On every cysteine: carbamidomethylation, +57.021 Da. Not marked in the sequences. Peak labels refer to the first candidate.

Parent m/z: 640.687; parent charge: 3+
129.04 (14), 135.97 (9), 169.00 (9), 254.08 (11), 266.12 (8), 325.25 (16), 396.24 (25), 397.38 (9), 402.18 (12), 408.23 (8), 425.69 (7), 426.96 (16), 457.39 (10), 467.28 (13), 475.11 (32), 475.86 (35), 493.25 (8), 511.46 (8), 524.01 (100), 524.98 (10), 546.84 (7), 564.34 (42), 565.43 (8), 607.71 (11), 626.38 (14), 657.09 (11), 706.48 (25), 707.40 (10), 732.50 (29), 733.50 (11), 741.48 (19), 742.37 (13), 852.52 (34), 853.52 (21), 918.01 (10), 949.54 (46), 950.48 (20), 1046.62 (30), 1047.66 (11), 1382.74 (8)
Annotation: 129.04 [y1-H2O], 396.24 [b4], 397.38 [b4 iso1], 402.18 [b9++], 426.96 [y7++], 467.28 [b5], 475.11 [y8++], 511.46 [y4-H2O], 524.01 [y9++], 607.71 [y11++ or y18+++], 626.38 [y5], 706.48 [b8], 707.40 [b8 iso1], 852.52 [y7], 853.52 [y7 iso1], 949.54 [y8], 950.48 [y8 iso1], 1046.62 [y9], 1047.66 [y9 iso1], 1382.74 [y13]
Best match: [Formyl]-AAPKAAPAPAPPPEPERPK
Confidence: 75%
Other contenders: another sequence or form (prob. 25%)

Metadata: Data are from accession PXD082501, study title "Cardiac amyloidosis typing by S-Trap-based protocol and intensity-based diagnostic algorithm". The sample was obtained from Homo sapiens. Sample conditions: material: endomyocardial biopsy, amyloid-rich microdissected area; clinical group: cardiac amyloidosis; extract: S-Trap tryptic digest. Digestion of the proteins employed trypsin. MS2 spectra: HCD, acquired on Orbitrap Fusion. Expect fragment mass errors of up to 0.5 m/z.